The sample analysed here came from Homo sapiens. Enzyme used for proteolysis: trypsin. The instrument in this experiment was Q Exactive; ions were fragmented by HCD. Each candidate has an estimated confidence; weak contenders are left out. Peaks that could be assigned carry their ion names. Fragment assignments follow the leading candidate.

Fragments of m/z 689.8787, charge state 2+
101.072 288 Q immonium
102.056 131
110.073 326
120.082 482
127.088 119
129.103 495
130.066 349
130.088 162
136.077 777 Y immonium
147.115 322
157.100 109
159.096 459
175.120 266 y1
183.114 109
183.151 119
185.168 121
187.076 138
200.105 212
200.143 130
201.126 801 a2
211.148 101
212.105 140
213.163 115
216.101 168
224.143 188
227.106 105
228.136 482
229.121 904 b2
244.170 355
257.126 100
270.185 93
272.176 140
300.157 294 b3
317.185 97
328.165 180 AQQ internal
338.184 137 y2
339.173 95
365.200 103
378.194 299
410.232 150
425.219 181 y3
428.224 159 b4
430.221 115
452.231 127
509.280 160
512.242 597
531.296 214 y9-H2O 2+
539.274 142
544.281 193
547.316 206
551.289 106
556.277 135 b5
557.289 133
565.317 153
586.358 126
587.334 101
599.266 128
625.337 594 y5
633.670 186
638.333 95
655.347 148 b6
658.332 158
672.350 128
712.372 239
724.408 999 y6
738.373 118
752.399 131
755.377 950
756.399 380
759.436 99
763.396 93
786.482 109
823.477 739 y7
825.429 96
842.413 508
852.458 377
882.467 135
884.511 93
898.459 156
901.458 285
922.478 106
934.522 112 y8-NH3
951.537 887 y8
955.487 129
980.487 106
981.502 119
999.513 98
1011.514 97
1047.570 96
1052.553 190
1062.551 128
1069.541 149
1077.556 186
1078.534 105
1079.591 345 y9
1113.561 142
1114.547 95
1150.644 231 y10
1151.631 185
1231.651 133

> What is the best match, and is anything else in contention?
- DLAQQVVLSSYR: 99%